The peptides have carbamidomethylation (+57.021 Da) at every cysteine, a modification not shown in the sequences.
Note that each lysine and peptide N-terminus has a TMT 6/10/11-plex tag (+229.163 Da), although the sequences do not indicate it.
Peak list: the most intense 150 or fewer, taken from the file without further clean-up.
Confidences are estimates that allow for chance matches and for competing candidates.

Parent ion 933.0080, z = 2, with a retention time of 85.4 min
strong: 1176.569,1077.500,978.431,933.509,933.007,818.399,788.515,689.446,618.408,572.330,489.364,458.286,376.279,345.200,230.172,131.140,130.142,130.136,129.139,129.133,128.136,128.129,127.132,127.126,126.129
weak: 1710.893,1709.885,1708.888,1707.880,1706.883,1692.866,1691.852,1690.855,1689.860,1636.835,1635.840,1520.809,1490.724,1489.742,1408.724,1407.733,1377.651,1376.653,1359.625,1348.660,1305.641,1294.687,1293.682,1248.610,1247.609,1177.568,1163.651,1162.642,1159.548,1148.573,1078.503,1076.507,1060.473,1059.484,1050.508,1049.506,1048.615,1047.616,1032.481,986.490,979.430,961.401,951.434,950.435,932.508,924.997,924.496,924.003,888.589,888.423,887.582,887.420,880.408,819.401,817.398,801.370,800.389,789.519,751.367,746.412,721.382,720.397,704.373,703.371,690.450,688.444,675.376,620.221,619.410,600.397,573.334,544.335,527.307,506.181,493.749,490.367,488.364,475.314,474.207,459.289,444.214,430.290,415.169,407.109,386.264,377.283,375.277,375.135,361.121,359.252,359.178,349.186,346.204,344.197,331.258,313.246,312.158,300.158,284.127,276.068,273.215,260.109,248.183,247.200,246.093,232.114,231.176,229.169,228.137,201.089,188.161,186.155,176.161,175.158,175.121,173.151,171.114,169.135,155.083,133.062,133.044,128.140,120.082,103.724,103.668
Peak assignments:
376.28	y1 +K
489.36	y2 +I
618.41	y3 +E
689.45	y4 +A
788.52	y5 +V
887.58	y6 +V
1047.62	y7 +C
1162.64	y8 +D
1293.68	y9 +M
1407.73	y10 +N
1520.81	y11 +L
345.20	b1 +D
458.29	b2 +L
572.33	b3 +N
703.37	b4 +M
818.40	b5 +D
978.43	b6 +C
1077.50	b7 +V
1176.57	b8 +V
1247.61	b9 +A
1376.65	b10 +E
1489.74	b11 +I
359.25	y1-NH3
600.40	y3-H2O
800.39	b5-H2O
801.37	b5-NH3
961.40	b6-NH3
1059.48	b7-H2O
1060.47	b7-NH3
1159.55	b8-NH3
1359.63	b10-NH3
430.29	a2
544.34	a3
675.38	a4
950.44	a6
1049.51	a7
1148.57	a8
1348.66	a10
924.00	parent-H2O++
924.50	parent-NH3++
933.01	parent++
171.11	int(VA)
201.09	int(AE)
228.14	int(LN)
232.11	int(CV-CO)
246.09	int(NM)
260.11	int(CV)
276.07	int(DC)
300.16	int(VAE)
359.18	int(LNM)
361.12	int(NMD)
375.14	int(DCV)
407.11	int(MDC)
474.21	int(LNMD)
506.18	int(MDCV)
133.04	C(cam) immonium
230.17	whole tag
126.13	reporter ion
127.13	reporter ion
127.13	reporter ion
128.13	reporter ion
128.14	reporter ion
128.14	reporter ion
129.13	reporter ion
129.14	reporter ion
130.14	reporter ion
130.14	reporter ion
131.14	reporter ion
231.18	whole tag isotope
346.20	b1 isotope
377.28	y1 isotope
459.29	b2 isotope
490.37	y2 isotope
573.33	b3 isotope
619.41	y3 isotope
690.45	y4 isotope
704.37	b4 isotope
789.52	y5 isotope
819.40	b5 isotope
888.59	y6 isotope
925.00	parent-NH3++ isotope
933.51	parent++ isotope
951.43	a6 isotope
979.43	b6 isotope
1048.62	y7 isotope
1050.51	a7 isotope
1078.50	b7 isotope
1163.65	y8 isotope
1177.57	b8 isotope
1248.61	b9 isotope
1294.69	y9 isotope
1377.65	b10 isotope
1408.72	y10 isotope
First choice: DLNMDCVVAEIK (0.99)
PTMs: only the fixed ones; Molecular formula: C74[13C]8H139N17[15N]2O25S2; Calculated mass: 1863.9840 Da; Precursor error: +9.3 ppm; Matched intensity: 90%; Residues the ladder does not order: none

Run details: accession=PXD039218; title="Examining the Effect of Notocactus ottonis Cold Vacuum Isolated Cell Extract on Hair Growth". Sample details: organism: Mus musculus; material: skin; treatment: vehicle (propylene glycol, ethanol, water); time: 1 week; fraction: 4. The proteins were cleaved with trypsin. How were the spectra acquired? On Q Exactive, using HCD.